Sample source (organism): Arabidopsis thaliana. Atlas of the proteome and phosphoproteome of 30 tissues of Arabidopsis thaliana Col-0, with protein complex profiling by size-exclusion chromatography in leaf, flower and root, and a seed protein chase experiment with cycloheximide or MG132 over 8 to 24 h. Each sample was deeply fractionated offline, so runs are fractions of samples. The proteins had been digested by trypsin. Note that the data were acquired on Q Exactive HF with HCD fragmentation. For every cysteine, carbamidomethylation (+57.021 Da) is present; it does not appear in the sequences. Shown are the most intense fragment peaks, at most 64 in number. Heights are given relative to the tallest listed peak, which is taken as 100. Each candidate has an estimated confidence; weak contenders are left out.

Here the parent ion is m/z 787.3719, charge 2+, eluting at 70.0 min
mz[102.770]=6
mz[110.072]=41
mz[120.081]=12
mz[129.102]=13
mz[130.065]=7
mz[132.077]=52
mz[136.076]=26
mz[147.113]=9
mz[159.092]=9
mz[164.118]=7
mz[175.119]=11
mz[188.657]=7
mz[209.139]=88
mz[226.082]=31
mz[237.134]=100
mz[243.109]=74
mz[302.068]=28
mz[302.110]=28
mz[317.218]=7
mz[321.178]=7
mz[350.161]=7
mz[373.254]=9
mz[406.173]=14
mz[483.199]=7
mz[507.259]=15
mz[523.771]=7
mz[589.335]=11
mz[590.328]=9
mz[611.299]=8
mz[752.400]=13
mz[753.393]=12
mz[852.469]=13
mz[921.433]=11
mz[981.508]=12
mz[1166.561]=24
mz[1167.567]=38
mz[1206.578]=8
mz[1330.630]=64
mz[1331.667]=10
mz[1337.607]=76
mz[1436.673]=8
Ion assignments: 110.072 -> imm H; 129.102 -> y1-H2O; 147.113 -> y1; 159.092 -> imm W; 209.139 -> a2; 237.134 -> b2; 321.178 -> y3; 350.161 -> b3-H2O; 483.199 -> b4; 507.259 -> y4; 921.433 -> y8; 1206.578 -> y11; 1337.607 -> y12; 1436.673 -> y13
Candidates: {"HVMDAVDAVEWSSK": "99%"}
PTMs: none
Theoretical neutral mass: 1572.7242 Da
Matched intensity: 43%
Bonds covered: 8 of 13
Probably co-isolated: NQYGEEVYSEVVR/2 at m/z 786.37, with 175.119 -> y1; 243.109 -> b2; 373.254 -> y3; 406.173 -> b3; 589.335 -> y5; 752.400 -> y6